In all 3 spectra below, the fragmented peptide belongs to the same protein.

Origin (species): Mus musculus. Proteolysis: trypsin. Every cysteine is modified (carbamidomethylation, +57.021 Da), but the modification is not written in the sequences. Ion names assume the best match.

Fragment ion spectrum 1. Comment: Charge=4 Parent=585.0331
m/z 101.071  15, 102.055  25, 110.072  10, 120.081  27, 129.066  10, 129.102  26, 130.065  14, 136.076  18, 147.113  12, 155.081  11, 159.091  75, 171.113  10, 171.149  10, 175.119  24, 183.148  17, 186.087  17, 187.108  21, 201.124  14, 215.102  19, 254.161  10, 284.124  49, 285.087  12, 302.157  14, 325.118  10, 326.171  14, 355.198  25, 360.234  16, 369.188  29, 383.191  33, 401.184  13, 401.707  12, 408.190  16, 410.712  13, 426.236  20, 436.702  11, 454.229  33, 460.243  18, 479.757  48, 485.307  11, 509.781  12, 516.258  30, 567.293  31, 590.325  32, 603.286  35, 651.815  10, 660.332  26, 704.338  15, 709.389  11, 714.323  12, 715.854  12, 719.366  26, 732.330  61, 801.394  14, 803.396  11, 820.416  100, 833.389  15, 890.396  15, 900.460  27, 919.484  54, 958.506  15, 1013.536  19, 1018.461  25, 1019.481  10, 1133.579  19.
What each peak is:
* 175.119 = y1 +R
* 360.234 = y3 +GK
* 590.325 = y5 +TE
* 719.366 = y6 +E
* 820.416 = y7 +T
* 410.712 = y7++
* 919.484 = y8 +V
* 460.243 = y8++
* 509.781 = y9++ +V
* 1133.579 = y10 +D
* 567.293 = y10++
* 660.332 = y11++ +W
* 803.396 = y14++ +TGQ
* 254.161 = b2 +RP
* 369.188 = b3 +D
* 516.258 = b4 +F
* 603.286 = b5 +S
* 732.330 = b6 +E
* 890.396 = b8 +TG
* 1018.461 = b9 +Q
* 401.707 = y7-H2O++
* 651.815 = y11-NH3++
* 715.854 = y12-NH3++
* 714.323 = b6-H2O
* 408.190 = b7-H2O++
* 436.702 = b8-H2O++
* 704.338 = a6
* 186.087 = int. GQ
* 187.108 = int. DV-CO
* 201.124 = int. VT
* 215.102 = int. DV
* 401.184 = int. WDV
* 101.071 = imm(Q)
* 102.055 = imm(E)
* 120.081 = imm(F)
* 159.091 = imm(W)
Assignment: RPDFSETGQWDVVTETEGKR - 99%

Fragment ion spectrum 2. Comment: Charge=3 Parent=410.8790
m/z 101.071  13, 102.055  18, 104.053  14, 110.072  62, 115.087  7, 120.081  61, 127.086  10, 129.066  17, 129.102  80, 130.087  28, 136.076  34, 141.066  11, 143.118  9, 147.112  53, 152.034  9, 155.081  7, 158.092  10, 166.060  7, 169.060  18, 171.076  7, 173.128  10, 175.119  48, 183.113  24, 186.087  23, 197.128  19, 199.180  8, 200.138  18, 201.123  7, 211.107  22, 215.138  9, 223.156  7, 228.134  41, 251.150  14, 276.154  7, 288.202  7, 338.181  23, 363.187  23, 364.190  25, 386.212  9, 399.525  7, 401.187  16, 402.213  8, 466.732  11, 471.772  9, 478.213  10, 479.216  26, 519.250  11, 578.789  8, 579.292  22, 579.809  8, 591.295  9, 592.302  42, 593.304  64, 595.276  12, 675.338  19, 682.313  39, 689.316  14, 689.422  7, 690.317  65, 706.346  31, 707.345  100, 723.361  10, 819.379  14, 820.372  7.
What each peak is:
* 175.119 = y1 +R
* 338.181 = y2 +Y
* 595.276 = y4 +QE
* 682.313 = y5 +S
* 819.379 = y6 +H
* 466.732 = y7++ +L
* 186.087 = b2 +GQ
* 401.187 = y6-H2O++
* 578.789 = y9-NH3++
* 169.060 = b2-NH3
* 158.092 = a2
* 101.071 = imm(Q)
* 102.055 = imm(E)
* 110.072 = imm(H)
* 136.076 = imm(Y)
Assignment: GQILHSQEYR - 99%

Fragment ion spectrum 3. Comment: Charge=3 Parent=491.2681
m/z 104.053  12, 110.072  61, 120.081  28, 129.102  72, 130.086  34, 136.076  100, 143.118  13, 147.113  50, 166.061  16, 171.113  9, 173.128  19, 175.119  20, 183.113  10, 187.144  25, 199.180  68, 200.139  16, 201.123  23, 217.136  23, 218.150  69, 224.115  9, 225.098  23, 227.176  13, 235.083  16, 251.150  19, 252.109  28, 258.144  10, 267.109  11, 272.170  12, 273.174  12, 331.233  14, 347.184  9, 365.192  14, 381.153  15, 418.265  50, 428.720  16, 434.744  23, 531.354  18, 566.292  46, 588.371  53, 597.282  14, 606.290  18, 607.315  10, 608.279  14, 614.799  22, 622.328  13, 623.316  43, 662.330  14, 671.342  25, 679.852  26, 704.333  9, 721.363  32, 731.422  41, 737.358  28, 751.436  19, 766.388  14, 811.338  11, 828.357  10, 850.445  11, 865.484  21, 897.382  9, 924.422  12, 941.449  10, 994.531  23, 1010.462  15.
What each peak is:
* 147.113 = y1 +K
* 218.150 = y2 +A
* 331.233 = y3 +I
* 418.265 = y4 +S
* 531.354 = y5 +L
* 588.371 = y6 +G
* 751.436 = y7 +Y
* 865.484 = y8 +N
* 994.531 = y9 +E
* 566.292 = y10++ +H
* 623.316 = y11++ +N
* 679.852 = y12++ +L
* 227.176 = b2 +IL
* 607.315 = b5 +NHE
* 721.363 = b6 +N
* 941.449 = b8 +YG
* 129.102 = y1-H2O
* 130.086 = y1-NH3
* 200.139 = y2-H2O
* 201.123 = y2-NH3
* 614.799 = y11-NH3++
* 671.342 = y12-NH3++
* 704.333 = b6-NH3
* 924.422 = b8-NH3
* 199.180 = a2
* 143.118 = int. GL-CO
* 171.113 = int. GL
* 224.115 = int. NH-CO
* 252.109 = int. NH
* 258.144 = int. GLS
* 267.109 = int. HE
* 365.192 = int. LNH
* 381.153 = int. NHE
* 110.072 = imm(H)
* 136.076 = imm(Y)
Assignment: ILNHENYGLSIAK - 99%

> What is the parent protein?
Dimethylaniline monooxygenase [N-oxide-forming] 4 (Fmo4, Q8VHG0).

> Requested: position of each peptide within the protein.
RPDFSETGQWDVVTETEGKR (116-135), GQILHSQEYR (168-177), ILNHENYGLSIAK (262-274).

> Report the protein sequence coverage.
43 of 560 residues, which is 8%.